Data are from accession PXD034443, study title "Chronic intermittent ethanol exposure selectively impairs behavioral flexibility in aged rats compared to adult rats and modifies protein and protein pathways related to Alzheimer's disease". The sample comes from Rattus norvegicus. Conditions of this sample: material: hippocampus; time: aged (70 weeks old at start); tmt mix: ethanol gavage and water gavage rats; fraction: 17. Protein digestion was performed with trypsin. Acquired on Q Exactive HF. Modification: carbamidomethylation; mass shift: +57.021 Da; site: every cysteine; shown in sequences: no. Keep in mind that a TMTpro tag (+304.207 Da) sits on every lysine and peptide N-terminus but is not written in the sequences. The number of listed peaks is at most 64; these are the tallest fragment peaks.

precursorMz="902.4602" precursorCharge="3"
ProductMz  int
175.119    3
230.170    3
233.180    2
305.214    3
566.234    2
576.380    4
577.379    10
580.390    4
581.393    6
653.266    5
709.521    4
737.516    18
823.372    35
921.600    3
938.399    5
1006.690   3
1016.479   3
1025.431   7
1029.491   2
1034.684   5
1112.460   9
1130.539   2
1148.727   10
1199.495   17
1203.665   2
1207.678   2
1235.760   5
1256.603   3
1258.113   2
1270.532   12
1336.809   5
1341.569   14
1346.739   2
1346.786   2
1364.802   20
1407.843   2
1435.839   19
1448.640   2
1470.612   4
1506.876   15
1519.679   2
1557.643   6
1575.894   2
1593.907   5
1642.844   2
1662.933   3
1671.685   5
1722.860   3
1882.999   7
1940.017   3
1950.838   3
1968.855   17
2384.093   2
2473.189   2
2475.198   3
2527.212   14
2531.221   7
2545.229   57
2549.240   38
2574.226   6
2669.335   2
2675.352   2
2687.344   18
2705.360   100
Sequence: KPSLNSEAASSSDGLSCGSSR (99%)
Mods: only the fixed ones; Elemental formula: C97[13C]14H187N29[15N]4O42S; Calculated mass: 2704.3583 Da
Peak assignments: 175.119 is y1, 305.214 is whole tag, 566.234 is y5, 653.266 is y6, 709.521 is a1, 737.516 is b1, 823.372 is y8, 921.600 is b3, 938.399 is y9, 1006.690 is a4, 1025.431 is y10, 1034.684 is b4, 1112.460 is y11, 1148.727 is b5, 1199.495 is y12, 1235.760 is b6, 1270.532 is y13, 1336.809 is a7, 1341.569 is y14, 1346.786 is b7-H2O, 1364.802 is b7, 1407.843 is a8, 1435.839 is b8, 1470.612 is y15, 1506.876 is b9, 1557.643 is y16, 1575.894 is b10-H2O, 1593.907 is b10, 1662.933 is b11-H2O, 1671.685 is y17, 1882.999 is b13, 1940.017 is b14, 1950.838 is y20-H2O, 1968.855 is y20, 2705.360 is precursor